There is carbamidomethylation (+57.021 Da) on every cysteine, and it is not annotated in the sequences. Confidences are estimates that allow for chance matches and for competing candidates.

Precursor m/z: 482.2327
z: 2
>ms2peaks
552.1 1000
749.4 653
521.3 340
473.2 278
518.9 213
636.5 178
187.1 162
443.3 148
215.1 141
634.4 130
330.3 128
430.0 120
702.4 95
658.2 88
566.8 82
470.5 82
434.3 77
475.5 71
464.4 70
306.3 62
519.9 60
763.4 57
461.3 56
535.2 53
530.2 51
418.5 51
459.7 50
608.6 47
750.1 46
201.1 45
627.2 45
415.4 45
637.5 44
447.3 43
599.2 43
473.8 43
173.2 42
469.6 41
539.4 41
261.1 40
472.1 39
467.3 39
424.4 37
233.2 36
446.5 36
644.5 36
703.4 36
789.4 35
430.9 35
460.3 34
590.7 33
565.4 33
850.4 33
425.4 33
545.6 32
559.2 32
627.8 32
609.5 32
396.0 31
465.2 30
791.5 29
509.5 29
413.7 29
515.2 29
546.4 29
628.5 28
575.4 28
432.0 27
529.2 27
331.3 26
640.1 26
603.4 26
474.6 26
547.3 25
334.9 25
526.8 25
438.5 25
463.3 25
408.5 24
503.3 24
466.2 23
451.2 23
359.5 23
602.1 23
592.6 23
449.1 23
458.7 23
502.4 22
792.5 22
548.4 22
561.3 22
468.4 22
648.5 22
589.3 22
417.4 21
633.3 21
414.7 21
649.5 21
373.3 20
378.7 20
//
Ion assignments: y3 +QMR (434.3), y4 +S (521.3), y5 +L (634.4), y6 +D (749.4), b2 +DV (215.1), b3 +D (330.3), b4 +L (443.3), b5 +S (530.2), b6 +Q (658.2), b7 +M (789.4), a2 (187.1), parent-H2O^2+ (473.2)
Proposed peptide: DVDLSQMR [99%]
Mods: none | Error: +1.8 ppm | Bonds covered: 6 of 7 | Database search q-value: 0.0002 | Observed mass: 962.451 Da | Stretches of unproven order: D1-V2

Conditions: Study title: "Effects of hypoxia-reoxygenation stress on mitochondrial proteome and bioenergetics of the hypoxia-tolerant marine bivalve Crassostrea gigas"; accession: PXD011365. The origin of the sample is Magallana gigas. Recorded for this sample: material: gill mitochondria; extract: phosphoprotein-enriched mitochondrial proteins. The proteins were cleaved with trypsin. Fragment tolerance: 0.5 m/z.